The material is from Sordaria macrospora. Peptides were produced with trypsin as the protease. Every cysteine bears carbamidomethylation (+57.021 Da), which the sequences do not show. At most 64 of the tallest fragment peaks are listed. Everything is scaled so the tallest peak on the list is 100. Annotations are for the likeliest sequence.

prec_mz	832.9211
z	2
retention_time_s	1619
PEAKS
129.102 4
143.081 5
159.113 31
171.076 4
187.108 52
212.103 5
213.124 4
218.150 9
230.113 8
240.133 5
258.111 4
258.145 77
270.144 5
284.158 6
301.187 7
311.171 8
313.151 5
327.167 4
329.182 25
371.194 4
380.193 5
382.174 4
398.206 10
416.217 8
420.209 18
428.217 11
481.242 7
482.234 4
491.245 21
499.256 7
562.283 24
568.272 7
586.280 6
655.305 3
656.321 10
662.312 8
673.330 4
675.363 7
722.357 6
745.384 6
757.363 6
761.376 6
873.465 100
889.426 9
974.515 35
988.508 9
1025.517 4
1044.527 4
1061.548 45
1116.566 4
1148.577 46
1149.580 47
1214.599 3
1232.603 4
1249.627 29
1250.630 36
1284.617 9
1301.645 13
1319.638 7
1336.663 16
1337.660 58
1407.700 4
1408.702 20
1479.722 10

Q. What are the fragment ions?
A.
y2+ +AK 218.150
y4+ +SD 420.209
y5+ +A 491.245
y6+ +A 562.283
y7+ +L 675.363
y9+ +PT 873.465
y10+ +T 974.515
y11+ +S 1061.548
y12+ +S 1148.577
y13+ +T 1249.627
y14+ +S 1336.663
y15+ +A 1407.700
b2+ +SV 187.108
b3+ +A 258.145
b4+ +A 329.182
b5+ +S 416.217
b10+ 889.426
y1-H2O+ 129.102
y11-NH3+ 1044.527
y13-NH3+ 1232.603
y14-NH3+ 1319.638
b3-H2O+ 240.133
b4-H2O+ 311.171
b5-H2O+ 398.206
b6-H2O+ 499.256
b7-H2O+ 586.280
a2+ 159.113
a4+ 301.187
internal-AA 143.081
internal-AAS-H2O 212.103
internal-AAS 230.113
y12+ 13C 1149.580
y13+ 13C 1250.630

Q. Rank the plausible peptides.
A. SVAASTSSTPTLAASDAK
Est. probability: 99%

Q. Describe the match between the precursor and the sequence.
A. By calculation the m/z is 832.9205, which means an error of +0.7 ppm.

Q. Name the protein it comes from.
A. SWR1-complex protein 3 domain-containing protein (SMACR_07455, A0A8S8ZGD9), residues 197 to 214.

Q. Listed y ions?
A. y2, y4, y5, y6, y7, y9, y10, y11, y12, y13, y14 and y15.